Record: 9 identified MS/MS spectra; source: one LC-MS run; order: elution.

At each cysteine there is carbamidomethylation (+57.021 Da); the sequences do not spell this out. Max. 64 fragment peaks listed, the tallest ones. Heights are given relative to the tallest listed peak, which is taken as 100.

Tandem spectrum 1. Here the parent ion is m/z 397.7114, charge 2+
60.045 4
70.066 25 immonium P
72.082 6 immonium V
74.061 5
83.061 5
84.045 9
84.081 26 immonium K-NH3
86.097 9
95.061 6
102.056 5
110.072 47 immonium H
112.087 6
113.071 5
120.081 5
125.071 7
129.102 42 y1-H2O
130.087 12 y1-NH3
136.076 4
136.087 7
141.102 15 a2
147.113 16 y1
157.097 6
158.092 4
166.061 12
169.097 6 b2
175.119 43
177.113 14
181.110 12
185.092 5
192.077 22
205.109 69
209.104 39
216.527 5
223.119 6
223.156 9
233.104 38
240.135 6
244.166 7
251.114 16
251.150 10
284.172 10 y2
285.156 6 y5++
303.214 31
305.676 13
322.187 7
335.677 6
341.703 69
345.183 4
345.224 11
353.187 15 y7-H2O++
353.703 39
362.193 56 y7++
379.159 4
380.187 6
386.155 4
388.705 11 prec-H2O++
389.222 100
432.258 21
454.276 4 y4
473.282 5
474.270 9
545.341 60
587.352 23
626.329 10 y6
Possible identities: {"APGDAVHK": "near certain"}
Modifications: none
Calculated mass: 793.4083 Da
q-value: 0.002
Taxon: Mus musculus
Measured neutral mass: 793.408 Da

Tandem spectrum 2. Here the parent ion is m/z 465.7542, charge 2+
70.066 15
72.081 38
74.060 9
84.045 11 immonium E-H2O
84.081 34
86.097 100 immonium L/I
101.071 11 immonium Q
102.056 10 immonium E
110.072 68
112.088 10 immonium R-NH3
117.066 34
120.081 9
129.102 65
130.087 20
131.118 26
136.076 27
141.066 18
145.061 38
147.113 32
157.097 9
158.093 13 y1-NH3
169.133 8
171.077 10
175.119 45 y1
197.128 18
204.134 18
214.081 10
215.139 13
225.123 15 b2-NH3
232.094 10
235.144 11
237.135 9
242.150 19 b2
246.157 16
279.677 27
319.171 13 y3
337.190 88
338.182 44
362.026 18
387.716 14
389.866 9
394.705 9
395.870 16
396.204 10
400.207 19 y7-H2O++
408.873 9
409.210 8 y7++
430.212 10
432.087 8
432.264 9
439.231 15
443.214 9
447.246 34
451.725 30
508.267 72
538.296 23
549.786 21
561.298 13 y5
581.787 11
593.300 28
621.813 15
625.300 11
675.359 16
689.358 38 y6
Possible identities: {"LQQELSGR": "near certain"}
Modifications: none
Calculated mass: 929.4930 Da
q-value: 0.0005
Taxon: Mus musculus
Measured neutral mass: 929.494 Da

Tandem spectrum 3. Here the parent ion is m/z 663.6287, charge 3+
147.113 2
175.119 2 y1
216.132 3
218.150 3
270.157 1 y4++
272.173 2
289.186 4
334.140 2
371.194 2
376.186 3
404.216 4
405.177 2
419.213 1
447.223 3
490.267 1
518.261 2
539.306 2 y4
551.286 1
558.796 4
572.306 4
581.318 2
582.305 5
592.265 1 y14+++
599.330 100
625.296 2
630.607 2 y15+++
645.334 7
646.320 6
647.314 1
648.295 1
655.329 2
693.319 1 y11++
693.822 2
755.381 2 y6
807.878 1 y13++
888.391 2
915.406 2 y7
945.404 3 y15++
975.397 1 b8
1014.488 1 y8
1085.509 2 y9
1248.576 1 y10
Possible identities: {"VDCTQHYAVCSEHQVR": "very likely"}
Modifications: only the fixed ones
Calculated mass: 1987.8629 Da
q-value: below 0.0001
Taxon: Mus musculus
Measured neutral mass: 1987.864 Da

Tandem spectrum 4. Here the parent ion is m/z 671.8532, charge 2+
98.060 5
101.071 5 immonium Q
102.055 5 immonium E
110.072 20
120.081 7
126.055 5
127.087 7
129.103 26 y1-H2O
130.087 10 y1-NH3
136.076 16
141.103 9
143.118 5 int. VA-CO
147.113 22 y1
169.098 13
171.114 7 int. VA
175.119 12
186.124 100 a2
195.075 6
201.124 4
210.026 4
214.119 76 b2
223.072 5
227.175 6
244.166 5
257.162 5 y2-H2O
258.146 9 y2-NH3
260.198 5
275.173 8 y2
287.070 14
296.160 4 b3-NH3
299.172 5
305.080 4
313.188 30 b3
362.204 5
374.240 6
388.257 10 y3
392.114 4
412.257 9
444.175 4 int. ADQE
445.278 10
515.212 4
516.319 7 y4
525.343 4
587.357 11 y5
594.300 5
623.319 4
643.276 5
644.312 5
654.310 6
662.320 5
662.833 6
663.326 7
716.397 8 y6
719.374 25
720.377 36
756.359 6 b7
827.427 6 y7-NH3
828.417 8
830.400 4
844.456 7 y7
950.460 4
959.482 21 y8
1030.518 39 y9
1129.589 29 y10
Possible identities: {"NVVADQEAQIQK": "near certain"}
Modifications: none
Calculated mass: 1341.6888 Da
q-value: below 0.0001
Taxon: Mus musculus
Measured neutral mass: 1341.692 Da

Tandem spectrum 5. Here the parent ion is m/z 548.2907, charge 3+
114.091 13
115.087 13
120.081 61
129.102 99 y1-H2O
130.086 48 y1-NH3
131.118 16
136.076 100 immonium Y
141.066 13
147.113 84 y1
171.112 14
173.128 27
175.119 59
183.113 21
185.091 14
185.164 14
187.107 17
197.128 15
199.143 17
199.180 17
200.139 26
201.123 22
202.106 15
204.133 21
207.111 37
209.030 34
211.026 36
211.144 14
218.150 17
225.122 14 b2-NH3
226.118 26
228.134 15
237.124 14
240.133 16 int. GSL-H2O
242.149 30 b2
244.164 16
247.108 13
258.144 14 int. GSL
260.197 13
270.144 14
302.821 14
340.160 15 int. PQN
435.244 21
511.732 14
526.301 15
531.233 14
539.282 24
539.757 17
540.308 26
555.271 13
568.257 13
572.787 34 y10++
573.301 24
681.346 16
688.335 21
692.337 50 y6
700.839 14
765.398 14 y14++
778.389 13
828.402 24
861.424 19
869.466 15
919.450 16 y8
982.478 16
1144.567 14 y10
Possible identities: {"IQGSLPQNIGTYSHK": "very likely"}
Modifications: none
Calculated mass: 1641.8475 Da
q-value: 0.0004
Taxon: Mus musculus
Measured neutral mass: 1641.850 Da

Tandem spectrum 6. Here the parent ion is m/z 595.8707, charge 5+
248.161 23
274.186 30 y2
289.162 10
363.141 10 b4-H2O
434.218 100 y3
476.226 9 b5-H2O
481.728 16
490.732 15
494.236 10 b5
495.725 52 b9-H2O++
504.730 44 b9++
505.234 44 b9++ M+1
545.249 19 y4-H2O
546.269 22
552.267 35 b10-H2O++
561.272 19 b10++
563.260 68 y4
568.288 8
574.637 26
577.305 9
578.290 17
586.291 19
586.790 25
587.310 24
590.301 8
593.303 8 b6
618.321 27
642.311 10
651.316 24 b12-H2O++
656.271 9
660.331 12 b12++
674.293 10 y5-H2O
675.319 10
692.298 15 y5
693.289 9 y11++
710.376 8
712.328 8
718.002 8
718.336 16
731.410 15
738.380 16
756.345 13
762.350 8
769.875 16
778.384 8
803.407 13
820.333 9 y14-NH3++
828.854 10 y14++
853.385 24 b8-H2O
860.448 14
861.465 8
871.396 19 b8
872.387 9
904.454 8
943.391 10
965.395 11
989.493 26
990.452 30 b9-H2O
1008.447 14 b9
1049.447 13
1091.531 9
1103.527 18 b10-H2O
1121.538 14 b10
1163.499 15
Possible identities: {"EGGHIVYDHLPTPSSPHESENEECVR": "very likely"}
Modifications: only the fixed ones
Calculated mass: 2974.3152 Da
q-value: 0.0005
Taxon: Mus musculus
Measured neutral mass: 2974.317 Da

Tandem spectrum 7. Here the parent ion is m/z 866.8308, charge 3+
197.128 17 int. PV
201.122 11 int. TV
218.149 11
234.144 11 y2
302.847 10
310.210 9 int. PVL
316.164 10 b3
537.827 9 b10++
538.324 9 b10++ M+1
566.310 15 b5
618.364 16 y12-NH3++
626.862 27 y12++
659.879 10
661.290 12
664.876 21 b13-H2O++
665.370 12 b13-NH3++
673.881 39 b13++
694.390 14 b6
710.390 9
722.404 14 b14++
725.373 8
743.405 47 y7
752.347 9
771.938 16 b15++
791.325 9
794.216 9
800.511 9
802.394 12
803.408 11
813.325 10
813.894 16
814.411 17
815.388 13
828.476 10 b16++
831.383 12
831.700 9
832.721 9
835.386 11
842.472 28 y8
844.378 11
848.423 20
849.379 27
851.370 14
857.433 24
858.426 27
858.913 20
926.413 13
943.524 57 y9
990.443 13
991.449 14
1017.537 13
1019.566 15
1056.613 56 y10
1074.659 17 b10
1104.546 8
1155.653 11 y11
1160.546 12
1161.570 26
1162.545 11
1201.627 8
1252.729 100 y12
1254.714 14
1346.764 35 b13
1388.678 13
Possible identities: {"FPAIHKPIAVGSQPVLTVGTTHISK": "very likely"}
Modifications: none
Calculated mass: 2597.4693 Da
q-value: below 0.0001
Taxon: Mus musculus
Measured neutral mass: 2597.471 Da

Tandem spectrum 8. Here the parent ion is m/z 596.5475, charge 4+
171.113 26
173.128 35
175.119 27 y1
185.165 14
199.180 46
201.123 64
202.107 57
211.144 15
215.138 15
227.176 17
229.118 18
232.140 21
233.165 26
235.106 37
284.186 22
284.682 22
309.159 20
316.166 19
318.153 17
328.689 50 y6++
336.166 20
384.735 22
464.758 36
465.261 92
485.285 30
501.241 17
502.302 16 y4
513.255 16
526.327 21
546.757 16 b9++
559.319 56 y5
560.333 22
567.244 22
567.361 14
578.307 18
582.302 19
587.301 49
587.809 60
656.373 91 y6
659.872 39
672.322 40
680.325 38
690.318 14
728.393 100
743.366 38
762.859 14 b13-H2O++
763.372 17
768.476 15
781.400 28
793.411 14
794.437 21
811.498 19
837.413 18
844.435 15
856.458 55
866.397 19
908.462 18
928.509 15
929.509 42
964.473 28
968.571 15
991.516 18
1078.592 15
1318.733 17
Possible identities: {"DSPLEHHLYVTSYANPGEVVR": "very likely"}
Modifications: none
Calculated mass: 2382.1604 Da
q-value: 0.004
Taxon: Mus musculus
Measured neutral mass: 2382.161 Da

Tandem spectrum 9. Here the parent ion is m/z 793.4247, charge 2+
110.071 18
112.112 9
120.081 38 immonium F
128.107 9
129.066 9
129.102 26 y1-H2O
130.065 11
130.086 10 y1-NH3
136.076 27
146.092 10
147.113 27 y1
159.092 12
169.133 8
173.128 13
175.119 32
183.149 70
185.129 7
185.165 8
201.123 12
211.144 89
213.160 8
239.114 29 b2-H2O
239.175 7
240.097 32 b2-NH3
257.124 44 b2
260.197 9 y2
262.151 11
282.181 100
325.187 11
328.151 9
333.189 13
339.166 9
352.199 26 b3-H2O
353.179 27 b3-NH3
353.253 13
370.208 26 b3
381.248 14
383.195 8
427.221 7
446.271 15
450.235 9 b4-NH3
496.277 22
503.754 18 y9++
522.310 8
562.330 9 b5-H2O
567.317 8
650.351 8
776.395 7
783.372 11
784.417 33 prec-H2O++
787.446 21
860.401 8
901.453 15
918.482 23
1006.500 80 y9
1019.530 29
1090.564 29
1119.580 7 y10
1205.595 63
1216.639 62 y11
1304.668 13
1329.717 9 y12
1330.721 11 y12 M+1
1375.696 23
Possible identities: {"QQLPLPGEMNAFLK": "very likely"}
Modifications: none
Calculated mass: 1584.8334 Da
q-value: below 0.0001
Taxon: Mus musculus
Measured neutral mass: 1584.835 Da

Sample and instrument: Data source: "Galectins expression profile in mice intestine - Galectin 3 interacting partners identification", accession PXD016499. The sample was prepared from Mus musculus. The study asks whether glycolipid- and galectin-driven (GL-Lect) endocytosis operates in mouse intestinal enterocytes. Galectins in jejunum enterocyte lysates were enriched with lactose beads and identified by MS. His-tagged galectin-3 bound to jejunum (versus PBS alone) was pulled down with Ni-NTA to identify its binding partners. Conditions of this sample: strain: C57BL/6; material: jejunum enterocytes. Peptides were produced with trypsin as the protease. Ion dissociation was performed by HCD.